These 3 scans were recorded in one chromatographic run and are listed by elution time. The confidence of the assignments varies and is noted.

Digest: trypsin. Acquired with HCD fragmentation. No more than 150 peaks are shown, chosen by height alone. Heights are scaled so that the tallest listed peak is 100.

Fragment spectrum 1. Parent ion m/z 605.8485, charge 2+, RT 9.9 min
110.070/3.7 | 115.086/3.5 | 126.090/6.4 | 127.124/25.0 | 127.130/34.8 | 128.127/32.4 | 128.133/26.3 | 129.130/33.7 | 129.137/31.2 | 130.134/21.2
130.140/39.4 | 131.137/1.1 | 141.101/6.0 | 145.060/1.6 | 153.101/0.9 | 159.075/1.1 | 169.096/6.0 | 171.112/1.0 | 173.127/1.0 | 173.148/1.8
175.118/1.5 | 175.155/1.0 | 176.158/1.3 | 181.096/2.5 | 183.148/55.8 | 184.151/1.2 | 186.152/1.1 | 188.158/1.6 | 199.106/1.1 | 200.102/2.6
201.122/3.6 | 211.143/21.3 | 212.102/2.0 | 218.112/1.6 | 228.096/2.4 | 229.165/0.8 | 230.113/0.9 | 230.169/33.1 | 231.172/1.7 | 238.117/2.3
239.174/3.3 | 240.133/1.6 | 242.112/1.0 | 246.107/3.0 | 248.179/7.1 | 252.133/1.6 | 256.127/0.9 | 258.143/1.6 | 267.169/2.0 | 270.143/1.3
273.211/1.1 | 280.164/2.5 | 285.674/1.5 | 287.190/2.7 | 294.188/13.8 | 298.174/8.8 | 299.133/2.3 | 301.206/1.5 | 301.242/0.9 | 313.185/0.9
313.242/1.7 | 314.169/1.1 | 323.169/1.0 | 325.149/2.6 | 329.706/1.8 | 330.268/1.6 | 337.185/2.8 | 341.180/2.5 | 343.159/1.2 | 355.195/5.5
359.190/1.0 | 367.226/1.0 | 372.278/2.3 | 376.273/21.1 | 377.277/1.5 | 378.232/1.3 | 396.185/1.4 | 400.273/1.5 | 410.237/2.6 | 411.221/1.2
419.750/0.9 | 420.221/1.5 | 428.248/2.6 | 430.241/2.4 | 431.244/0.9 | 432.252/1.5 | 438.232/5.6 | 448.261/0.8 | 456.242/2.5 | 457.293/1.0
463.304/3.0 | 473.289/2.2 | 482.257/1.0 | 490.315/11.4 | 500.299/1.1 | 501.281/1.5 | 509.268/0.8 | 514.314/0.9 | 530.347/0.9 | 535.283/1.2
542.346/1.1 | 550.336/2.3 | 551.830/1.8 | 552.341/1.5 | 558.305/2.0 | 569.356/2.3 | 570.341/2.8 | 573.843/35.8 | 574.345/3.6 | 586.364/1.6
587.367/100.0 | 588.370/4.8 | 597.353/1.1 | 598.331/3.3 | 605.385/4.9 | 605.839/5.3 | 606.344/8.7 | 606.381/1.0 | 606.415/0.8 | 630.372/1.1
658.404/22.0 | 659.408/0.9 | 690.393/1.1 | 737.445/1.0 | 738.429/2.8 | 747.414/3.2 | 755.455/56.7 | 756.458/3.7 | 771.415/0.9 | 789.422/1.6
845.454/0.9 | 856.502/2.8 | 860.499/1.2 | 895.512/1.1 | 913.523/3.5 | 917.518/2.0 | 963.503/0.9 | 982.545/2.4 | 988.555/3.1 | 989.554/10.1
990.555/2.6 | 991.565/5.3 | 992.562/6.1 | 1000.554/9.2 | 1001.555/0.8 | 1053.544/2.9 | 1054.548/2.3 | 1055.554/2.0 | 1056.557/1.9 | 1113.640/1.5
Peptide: PLSGTPAPNK[TMT6plex] - almost certain, 99%
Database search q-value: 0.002
Peak identities:
127.124 → reporter
127.130 → reporter
128.127 → reporter
128.133 → reporter
129.130 → reporter
129.137 → reporter
130.134 → reporter
130.140 → reporter
131.137 → reporter
141.101 → internal-PA-CO
145.060 → internal-SG
159.075 → internal-GT
169.096 → internal-PA
171.112 → internal-TP-CO
173.127 → internal-LS-CO
181.096 → internal-TP-H2O
183.148 → a_2
184.151 → a_2 iso1
199.106 → internal-TP
201.122 → internal-LS
211.143 → b_2
212.102 → internal-PN
228.096 → internal-SGT-H2O
230.169 → intact tag
231.172 → intact tag iso1
238.117 → internal-GTP-H2O
240.133 → internal-LSG-H2O
246.107 → internal-SGT
252.133 → internal-TPA-H2O
256.127 → internal-GTP
258.143 → internal-LSG
270.143 → internal-TPA
280.164 → b_3-H2O
298.174 → b_3
337.185 → b_4-H2O
343.159 → internal-SGTP
355.195 → b_4
359.190 → internal-LSGT
376.273 → y_1
377.277 → y_1 iso1
378.232 → y_5++
419.750 → y_6-H2O++
428.248 → a_5
438.232 → b_5-H2O
448.261 → y_7-H2O++
456.242 → b_5
473.289 → y_2-NH3
490.315 → y_2
535.283 → b_6-H2O
569.356 → y_3-H2O
570.341 → y_3-NH3
587.367 → y_3
588.370 → y_3 iso1
658.404 → y_4
659.408 → y_4 iso1
738.429 → y_5-NH3
755.455 → y_5
756.458 → y_5 iso1
856.502 → y_6
895.512 → y_7-H2O
913.523 → y_7
982.545 → y_8-H2O
1000.554 → y_8
1001.555 → y_8 iso1
1113.640 → y_9

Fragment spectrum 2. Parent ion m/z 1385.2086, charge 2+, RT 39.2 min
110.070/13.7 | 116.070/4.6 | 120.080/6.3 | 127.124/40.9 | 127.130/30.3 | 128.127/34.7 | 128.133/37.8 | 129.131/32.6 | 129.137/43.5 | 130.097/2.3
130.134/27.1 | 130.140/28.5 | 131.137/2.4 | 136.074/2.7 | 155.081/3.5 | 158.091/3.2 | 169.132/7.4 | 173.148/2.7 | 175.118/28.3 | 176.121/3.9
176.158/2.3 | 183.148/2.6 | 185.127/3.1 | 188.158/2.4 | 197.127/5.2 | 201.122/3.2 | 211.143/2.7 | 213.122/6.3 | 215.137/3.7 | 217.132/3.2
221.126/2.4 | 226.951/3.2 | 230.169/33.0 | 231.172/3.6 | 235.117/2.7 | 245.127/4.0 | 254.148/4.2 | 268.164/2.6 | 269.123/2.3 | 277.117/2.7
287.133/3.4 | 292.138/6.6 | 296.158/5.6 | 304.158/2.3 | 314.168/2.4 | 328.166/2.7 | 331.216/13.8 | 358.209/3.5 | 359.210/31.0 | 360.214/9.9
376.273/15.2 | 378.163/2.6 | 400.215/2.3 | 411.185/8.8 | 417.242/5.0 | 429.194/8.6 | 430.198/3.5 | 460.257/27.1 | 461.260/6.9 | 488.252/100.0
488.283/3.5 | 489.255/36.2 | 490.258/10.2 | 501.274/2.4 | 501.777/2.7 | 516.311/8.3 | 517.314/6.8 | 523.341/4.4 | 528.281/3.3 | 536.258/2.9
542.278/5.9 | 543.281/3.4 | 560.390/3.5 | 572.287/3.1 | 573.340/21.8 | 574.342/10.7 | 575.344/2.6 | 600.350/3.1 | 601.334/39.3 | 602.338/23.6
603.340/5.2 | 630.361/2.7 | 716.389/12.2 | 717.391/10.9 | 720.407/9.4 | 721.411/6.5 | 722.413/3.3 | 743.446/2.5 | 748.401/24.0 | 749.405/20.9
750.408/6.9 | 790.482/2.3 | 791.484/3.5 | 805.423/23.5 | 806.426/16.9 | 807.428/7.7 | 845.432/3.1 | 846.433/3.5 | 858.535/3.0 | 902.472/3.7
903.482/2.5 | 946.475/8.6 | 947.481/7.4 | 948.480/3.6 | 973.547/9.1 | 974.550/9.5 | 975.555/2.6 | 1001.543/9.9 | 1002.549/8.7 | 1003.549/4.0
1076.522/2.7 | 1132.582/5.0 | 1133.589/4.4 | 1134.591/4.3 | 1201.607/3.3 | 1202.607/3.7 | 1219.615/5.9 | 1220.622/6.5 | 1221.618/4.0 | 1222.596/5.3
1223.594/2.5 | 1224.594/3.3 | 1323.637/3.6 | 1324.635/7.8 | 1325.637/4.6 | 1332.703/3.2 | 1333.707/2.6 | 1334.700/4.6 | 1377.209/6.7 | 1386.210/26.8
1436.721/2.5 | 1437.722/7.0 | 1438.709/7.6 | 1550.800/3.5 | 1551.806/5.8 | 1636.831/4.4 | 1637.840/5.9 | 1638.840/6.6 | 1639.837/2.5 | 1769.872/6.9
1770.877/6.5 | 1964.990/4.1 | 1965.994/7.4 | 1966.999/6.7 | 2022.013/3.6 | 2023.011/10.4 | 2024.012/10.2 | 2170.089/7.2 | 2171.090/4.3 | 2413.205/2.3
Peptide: [TMT6plex]-EEIFGPVMSILTFETEAEVLER at M+1 - almost certain, 99%
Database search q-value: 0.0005
Peak identities:
120.080 → imm(F)
127.124 → reporter
127.130 → reporter
128.127 → reporter
128.133 → reporter
129.131 → reporter
129.137 → reporter
130.134 → reporter
130.140 → reporter
131.137 → reporter
155.081 → internal-GP
158.091 → y_1-NH3
169.132 → internal-PV-CO
175.118 → y_1
176.121 → y_1 iso1
197.127 → internal-PV
201.122 → internal-SI
215.137 → internal-LT
230.169 → intact tag
231.172 → intact tag iso1
254.148 → internal-GPV
277.117 → internal-FE
287.133 → y_2-NH3
304.158 → y_2
328.166 → internal-PVM
331.216 → a_1
359.210 → b_1
360.214 → b_1 iso1
378.163 → internal-TFE
400.215 → y_3-NH3
417.242 → y_3
429.194 → internal-EAEV
430.198 → internal-EAEV iso1
460.257 → a_2
461.260 → a_2 iso1
488.252 → b_2
489.255 → b_2 iso1
490.258 → b_2 iso2
516.311 → y_4
517.314 → y_4 iso1
528.281 → internal-PVMSI
573.340 → a_3
574.342 → a_3 iso1
575.344 → a_3 iso2
601.334 → b_3
602.338 → b_3 iso1
603.340 → b_3 iso2
716.389 → y_6
717.391 → y_6 iso1
720.407 → a_4
721.411 → a_4 iso1
722.413 → a_4 iso2
748.401 → b_4
749.405 → b_4 iso1
750.408 → b_4 iso2
805.423 → b_5
806.426 → b_5 iso1
807.428 → b_5 iso2
845.432 → y_7
846.433 → y_7 iso1
902.472 → b_6
903.482 → b_6 iso1
946.475 → y_8
947.481 → y_8 iso1
948.480 → y_8 iso2
973.547 → a_7
974.550 → a_7 iso1
975.555 → a_7 iso2
1001.543 → b_7
1002.549 → b_7 iso1
1003.549 → b_7 iso2
1132.582 → b_8
1133.589 → b_8 iso1
1134.591 → b_8 iso2
1201.607 → b_9-H2O
1202.607 → b_9-H2O iso1
1219.615 → b_9
1220.622 → b_9 iso1
1221.618 → b_9 iso2
1222.596 → y_10
1223.594 → y_10 iso1
1224.594 → y_10 iso2
1323.637 → y_11
1324.635 → y_11 iso1
1325.637 → y_11 iso2
1332.703 → b_10
1333.707 → b_10 iso1
1436.721 → y_12
1437.722 → y_12 iso1
1636.831 → y_14
1637.840 → y_14 iso1
1638.840 → y_14 iso2
1639.837 → y_14 iso3

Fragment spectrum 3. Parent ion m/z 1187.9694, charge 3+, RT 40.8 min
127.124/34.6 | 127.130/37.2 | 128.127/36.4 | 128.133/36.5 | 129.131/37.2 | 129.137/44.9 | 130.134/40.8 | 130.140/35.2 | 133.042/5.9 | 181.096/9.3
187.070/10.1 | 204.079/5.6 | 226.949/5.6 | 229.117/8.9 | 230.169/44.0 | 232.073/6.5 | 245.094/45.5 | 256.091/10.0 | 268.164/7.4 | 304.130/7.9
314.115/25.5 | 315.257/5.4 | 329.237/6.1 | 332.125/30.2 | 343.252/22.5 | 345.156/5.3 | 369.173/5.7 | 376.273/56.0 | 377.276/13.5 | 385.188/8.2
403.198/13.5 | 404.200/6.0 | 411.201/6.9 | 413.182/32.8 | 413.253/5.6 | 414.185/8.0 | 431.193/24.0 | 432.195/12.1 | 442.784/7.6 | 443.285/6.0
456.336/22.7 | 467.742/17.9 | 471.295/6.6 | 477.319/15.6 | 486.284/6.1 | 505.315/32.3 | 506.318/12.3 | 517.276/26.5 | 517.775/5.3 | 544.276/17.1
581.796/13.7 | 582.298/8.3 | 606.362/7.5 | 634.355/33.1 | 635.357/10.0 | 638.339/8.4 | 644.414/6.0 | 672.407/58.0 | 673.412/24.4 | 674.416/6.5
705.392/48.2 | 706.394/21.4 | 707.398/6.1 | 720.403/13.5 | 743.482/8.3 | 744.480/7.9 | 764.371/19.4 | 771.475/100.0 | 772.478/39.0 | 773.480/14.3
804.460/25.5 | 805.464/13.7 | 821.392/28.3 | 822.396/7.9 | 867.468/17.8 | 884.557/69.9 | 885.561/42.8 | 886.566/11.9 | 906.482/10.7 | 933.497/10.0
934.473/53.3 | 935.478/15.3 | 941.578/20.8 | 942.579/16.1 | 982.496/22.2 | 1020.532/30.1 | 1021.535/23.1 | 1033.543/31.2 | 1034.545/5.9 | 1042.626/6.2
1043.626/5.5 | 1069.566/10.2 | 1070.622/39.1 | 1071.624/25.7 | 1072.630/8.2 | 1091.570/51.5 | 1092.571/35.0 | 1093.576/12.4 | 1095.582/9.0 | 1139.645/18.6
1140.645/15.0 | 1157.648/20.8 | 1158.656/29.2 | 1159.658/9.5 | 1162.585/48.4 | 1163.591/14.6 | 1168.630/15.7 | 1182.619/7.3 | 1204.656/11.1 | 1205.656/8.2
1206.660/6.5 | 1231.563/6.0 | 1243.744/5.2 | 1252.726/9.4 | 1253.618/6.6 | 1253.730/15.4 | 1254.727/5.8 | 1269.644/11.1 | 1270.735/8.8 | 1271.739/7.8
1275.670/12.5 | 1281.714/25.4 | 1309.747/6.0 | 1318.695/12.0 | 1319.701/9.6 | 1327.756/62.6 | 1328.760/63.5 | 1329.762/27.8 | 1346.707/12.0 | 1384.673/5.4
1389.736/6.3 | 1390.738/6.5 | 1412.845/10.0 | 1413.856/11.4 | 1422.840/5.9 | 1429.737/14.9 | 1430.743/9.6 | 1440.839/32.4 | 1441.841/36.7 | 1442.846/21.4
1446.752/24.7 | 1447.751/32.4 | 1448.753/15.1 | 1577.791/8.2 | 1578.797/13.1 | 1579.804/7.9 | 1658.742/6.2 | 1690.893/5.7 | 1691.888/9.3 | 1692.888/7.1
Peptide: [TMT6plex]-LISEVIGESLGIPM[Oxidation]SVLMGANIASEVAEEK[TMT6plex] at M+1 - more likely than not, 70%; or [TMT6plex]-LISEVIGESLGIP[Oxidation]MSVLMGANIASEVAEEK[TMT6plex] at M+1 - less likely, 25%
Peak identities (best match):
127.124 → reporter
127.130 → reporter
128.127 → reporter
128.133 → reporter
129.131 → reporter
129.137 → reporter
130.134 → reporter
130.140 → reporter
187.070 → internal-GE
229.117 → internal-EV
230.169 → intact tag
245.094 → internal-PM[Oxidation]
268.164 → internal-GIP
314.115 → internal-PM[Oxidation]S-H2O
315.257 → a_1
332.125 → internal-PM[Oxidation]S
343.252 → b_1
376.273 → y_1
377.276 → y_1 iso1
431.193 → internal-PM[Oxidation]SV
432.195 → internal-PM[Oxidation]SV iso1
456.336 → b_2
505.315 → y_2
506.318 → y_2 iso1
544.276 → internal-PM[Oxidation]SVL
634.355 → y_3
635.357 → y_3 iso1
644.414 → a_4
672.407 → b_4
673.412 → b_4 iso1
674.416 → b_4 iso2
705.392 → y_4
706.394 → y_4 iso1
707.398 → y_4 iso2
743.482 → a_5
744.480 → a_5 iso1
771.475 → b_5
772.478 → b_5 iso1
773.480 → b_5 iso2
804.460 → y_5
805.464 → y_5 iso1
884.557 → b_6
885.561 → b_6 iso1
886.566 → b_6 iso2
933.497 → y_6
941.578 → b_7
942.579 → b_7 iso1
1020.532 → y_7
1021.535 → y_7 iso1
1042.626 → a_8
1043.626 → a_8 iso1
1070.622 → b_8
1071.624 → b_8 iso1
1072.630 → b_8 iso2
1091.570 → y_8
1092.571 → y_8 iso1
1093.576 → y_8 iso2
1139.645 → b_9-H2O
1140.645 → b_9-H2O iso1
1157.648 → b_9
1158.656 → b_9 iso1
1159.658 → b_9 iso2
1204.656 → y_9
1205.656 → y_9 iso1
1206.660 → y_9 iso2
1252.726 → b_10-H2O
1253.730 → b_10-H2O iso1
1254.727 → b_10-H2O iso2
1270.735 → b_10
1271.739 → b_10 iso1
1309.747 → b_11-H2O
1318.695 → y_10
1319.701 → y_10 iso1
1327.756 → b_11
1328.760 → b_11 iso1
1329.762 → b_11 iso2
1389.736 → y_11
1390.738 → y_11 iso1
1412.845 → a_12
1413.856 → a_12 iso1
1422.840 → b_12-H2O
1429.737 → y_12-NH3
1430.743 → y_12-NH3 iso1
1440.839 → b_12
1441.841 → b_12 iso1
1442.846 → b_12 iso2
1446.752 → y_12
1447.751 → y_12 iso1
1448.753 → y_12 iso2
1577.791 → y_13
1578.797 → y_13 iso1
1579.804 → y_13 iso2